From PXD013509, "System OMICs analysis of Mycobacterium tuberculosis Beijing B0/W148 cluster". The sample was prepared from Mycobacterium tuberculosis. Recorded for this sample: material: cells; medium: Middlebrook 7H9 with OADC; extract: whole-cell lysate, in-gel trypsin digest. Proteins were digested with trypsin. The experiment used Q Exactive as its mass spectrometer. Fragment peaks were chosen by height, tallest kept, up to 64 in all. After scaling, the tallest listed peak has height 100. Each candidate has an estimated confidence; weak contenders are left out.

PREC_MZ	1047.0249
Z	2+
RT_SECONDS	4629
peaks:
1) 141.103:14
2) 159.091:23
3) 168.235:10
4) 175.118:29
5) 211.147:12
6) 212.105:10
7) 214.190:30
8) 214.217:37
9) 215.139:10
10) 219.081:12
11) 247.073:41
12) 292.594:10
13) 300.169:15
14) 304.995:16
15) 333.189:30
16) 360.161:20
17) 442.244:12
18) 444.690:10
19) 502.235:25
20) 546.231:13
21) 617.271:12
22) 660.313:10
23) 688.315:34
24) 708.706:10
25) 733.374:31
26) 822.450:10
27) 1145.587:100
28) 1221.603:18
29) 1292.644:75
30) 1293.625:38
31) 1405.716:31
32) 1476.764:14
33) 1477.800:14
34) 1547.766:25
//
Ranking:
#1 DMLWAAIFPSLDLATDSAR: confident, 99%
PTMs: none
Elemental formula: C94H145N23O29S
Precursor error: +2.5 ppm
Matched intensity: 63%
Cleavages seen: 10 of 18
Order taken from the database: D1-M2, P9-D12, L13-D16, S17-A18
Fragment matches: 159.091 -> imm. W | 175.118 -> y1+ | 219.081 -> a2+ | 247.073 -> b2+ | 300.169 -> int. LW | 333.189 -> y3+ | 360.161 -> b3+ | 442.244 -> int. LWAA | 546.231 -> b4+ | 617.271 -> b5+ | 660.313 -> a6+ | 688.315 -> b6+ | 733.374 -> y7+ | 1145.587 -> y11+ | 1292.644 -> y12+ | 1405.716 -> y13+ | 1476.764 -> y14+